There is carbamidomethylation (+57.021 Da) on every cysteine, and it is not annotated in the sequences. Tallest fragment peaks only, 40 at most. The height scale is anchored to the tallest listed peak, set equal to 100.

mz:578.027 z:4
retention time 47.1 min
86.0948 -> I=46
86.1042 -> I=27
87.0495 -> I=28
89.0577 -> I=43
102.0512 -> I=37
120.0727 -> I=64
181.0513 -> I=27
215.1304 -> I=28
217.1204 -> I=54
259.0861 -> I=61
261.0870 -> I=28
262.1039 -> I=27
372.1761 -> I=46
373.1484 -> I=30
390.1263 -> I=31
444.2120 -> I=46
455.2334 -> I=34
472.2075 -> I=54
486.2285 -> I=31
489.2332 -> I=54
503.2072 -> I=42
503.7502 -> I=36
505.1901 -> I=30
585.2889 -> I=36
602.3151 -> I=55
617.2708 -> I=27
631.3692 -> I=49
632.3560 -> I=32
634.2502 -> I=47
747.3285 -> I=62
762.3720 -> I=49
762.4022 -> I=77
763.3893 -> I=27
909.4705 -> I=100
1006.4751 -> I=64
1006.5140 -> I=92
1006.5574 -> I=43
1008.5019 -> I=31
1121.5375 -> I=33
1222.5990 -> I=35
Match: AGVFNIEELNTDPFMEELIK (90%)
PTMs: none | Molecular formula: C104H161N23O34S | Explained intensity: 46% | Backbone bonds with an ion: 8 of 19 | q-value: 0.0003
Annotated peaks:
- y5, 631.37
- y6, 762.40
- y7, 909.47
- y7++, 455.23
- y8, 1006.51
- y9, 1121.54
- y10, 1222.60
- b5, 489.23
- b6, 602.32
- b5-NH3, 472.21
- b6-NH3, 585.29
- internal IEE, 372.18
- internal PFMEE, 634.25
- internal PFMEEL, 747.33
- immonium L/I, 86.09

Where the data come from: The digesting enzyme was trypsin.